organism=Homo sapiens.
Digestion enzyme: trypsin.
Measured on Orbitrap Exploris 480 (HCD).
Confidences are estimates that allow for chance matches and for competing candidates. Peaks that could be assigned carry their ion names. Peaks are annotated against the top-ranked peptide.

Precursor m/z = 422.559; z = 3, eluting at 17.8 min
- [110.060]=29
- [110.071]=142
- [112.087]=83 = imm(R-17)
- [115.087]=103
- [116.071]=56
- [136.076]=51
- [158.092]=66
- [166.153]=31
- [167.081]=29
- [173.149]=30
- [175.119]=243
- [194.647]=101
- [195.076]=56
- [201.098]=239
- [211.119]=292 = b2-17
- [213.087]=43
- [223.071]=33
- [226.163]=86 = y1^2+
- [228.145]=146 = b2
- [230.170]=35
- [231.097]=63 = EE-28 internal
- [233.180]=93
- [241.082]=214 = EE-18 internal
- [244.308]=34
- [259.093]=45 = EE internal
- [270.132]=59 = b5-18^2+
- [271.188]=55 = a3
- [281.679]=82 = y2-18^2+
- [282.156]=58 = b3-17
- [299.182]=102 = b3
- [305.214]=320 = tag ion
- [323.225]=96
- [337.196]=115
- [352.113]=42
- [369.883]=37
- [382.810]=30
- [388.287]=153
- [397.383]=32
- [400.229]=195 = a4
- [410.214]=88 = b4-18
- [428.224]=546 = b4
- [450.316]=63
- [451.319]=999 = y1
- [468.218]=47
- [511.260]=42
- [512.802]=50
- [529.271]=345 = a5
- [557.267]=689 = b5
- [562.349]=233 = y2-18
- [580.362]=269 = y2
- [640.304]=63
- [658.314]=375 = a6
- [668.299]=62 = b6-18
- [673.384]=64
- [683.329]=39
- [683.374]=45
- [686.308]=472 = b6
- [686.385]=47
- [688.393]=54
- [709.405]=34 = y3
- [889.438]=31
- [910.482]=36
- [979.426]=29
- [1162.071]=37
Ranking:
* ARAEEEEK(tmtpro) (prob. 99%)
Mods: a TMTpro tag on K8
Taxon: Homo sapiens
Observed mass: 1264.655 Da